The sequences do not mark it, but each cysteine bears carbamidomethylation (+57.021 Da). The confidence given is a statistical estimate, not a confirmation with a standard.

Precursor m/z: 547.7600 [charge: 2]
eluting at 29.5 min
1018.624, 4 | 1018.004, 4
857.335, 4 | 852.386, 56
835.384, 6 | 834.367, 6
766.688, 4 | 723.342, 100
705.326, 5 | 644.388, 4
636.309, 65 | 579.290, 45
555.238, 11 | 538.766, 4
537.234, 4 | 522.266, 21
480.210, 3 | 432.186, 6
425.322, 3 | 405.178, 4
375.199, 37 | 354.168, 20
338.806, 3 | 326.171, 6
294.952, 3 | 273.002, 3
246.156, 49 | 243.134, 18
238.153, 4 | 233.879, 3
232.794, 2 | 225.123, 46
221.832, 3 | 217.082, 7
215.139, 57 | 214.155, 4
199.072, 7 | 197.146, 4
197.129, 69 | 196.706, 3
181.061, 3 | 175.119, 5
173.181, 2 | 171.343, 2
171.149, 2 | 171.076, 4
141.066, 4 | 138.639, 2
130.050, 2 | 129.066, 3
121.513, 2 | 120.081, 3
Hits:
1. Q(deam)LESGGFEAR (confidence 99%)
Molecular formula: C46H71N13O18; Calculated monoisotopic mass: 1093.5040 Da; Error: +1.3 ppm; Bonds covered: 8 of 9; Protein match: Exocyst complex component 8 (EXOC8, Q8IYI6); Position in protein: 16-25; Protein's organism: Homo sapiens; Neutral mass: 1093.505 Da
Assigned peaks: [(120.081, "Imm-F"), (175.119, "y1"), (199.072, "internal-ES-H2O"), (215.139, "a2"), (217.082, "internal-ES"), (225.123, "b2-H2O"), (243.134, "b2"), (246.156, "y2"), (354.168, "b3-H2O"), (375.199, "y3"), (405.178, "internal-GFEA"), (522.266, "y4"), (555.238, "b6-H2O"), (579.290, "y5"), (636.309, "y6"), (705.326, "y7-H2O"), (723.342, "y7"), (834.367, "y8-H2O"), (852.386, "y8")]

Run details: The sample was obtained from Homo sapiens. Proteolysis: trypsin. Peptide fragmentation: HCD.